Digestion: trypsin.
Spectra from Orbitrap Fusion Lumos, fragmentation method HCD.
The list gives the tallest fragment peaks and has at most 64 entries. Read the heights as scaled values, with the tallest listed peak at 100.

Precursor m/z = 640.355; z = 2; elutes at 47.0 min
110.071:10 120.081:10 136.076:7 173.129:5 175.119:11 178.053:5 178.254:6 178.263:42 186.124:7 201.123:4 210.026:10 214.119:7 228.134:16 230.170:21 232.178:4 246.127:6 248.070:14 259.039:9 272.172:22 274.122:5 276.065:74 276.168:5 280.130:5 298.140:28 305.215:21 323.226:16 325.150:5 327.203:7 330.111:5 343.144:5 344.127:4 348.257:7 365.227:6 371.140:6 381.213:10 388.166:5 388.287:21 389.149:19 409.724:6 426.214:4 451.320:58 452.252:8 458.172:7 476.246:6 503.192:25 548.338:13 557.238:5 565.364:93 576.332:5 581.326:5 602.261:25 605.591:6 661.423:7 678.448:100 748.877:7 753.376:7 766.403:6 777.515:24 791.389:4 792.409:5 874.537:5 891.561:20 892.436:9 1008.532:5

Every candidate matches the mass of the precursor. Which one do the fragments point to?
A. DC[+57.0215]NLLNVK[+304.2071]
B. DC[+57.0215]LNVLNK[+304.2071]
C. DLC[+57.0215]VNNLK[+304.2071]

Answer: B
Matched b and y ions: 4 for A, 9 for B and 5 for C.

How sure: 99%
Marked peaks: 186.124 NV-28 internal; 214.119 NV internal; 228.134 LN internal; 246.127 C[+57.0215]L-28 internal; 248.070 a2; 274.122 C[+57.0215]L internal; 276.065 b2; 305.215 whole tag; 327.203 LNV internal; 371.140 b3-18; 388.166 C[+57.0215]LN internal; 389.149 b3; 451.320 y1; 503.192 b4; 548.338 y2-17; 565.364 y2; 602.261 b5; 661.423 y3-17; 678.448 y3; 777.515 y4; 874.537 y5-17; 891.561 y5